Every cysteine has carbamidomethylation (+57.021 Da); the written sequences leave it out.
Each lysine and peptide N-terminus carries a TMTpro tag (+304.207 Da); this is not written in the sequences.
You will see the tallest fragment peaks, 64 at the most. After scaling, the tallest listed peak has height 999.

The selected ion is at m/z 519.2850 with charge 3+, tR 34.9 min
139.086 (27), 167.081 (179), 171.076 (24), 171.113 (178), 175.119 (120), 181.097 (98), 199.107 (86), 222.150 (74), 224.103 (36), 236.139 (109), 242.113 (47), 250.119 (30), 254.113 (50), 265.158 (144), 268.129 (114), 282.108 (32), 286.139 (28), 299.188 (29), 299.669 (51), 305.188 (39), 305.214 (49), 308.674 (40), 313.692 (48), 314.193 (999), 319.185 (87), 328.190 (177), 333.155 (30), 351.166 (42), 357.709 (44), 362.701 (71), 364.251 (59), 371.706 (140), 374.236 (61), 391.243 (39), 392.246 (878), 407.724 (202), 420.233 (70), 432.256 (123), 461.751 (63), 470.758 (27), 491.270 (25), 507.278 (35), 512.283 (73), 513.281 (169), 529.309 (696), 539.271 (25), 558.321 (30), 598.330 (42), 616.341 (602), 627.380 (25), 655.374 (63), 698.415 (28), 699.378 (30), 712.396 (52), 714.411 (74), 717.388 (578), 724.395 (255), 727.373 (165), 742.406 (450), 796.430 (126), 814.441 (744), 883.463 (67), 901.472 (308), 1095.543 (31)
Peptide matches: {"SPS[Dehydrated]PSPTSPGSLR": "medium, 80%"}
Peak labels:
m/z 139.086: internal-PS[Dehydrated]-CO
m/z 167.081: internal-PS[Dehydrated]
m/z 171.113: internal-PT-CO
m/z 175.119: y1
m/z 181.097: internal-PT-H2O
m/z 199.107: internal-PT
m/z 224.103: internal-SPG-H2O
m/z 242.113: internal-SPG
m/z 254.113: internal-S[Dehydrated]PS
m/z 265.158: y5++
m/z 268.129: internal-SPT-H2O
m/z 286.139: internal-SPT
m/z 299.669: y6-H2O++
m/z 305.214: whole tag
m/z 308.674: y6++
m/z 351.166: internal-PS[Dehydrated]PS
m/z 364.251: a1
m/z 392.246: b1
m/z 407.724: y8++
m/z 432.256: y4
m/z 512.283: y5-NH3
m/z 513.281: parent-H2O+++
m/z 529.309: y5
m/z 558.321: b3
m/z 598.330: y6-H2O
m/z 616.341: y6
m/z 627.380: a4
m/z 655.374: b4
m/z 699.378: y7-H2O
m/z 714.411: a5
m/z 717.388: y7
m/z 724.395: b5-H2O
m/z 742.406: b5
m/z 796.430: y8-H2O
m/z 814.441: y8
m/z 883.463: y9-H2O
m/z 901.472: y9

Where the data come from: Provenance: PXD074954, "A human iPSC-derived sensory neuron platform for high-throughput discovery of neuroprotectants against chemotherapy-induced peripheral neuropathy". The sample comes from Homo sapiens. Sample details: run type: fraction series; extract: Fe-NTA phosphopeptide enrichment; fraction: 21. Proteins were cut into peptides with trypsin. Precursors were fragmented using HCD; instrument: Orbitrap Ascend.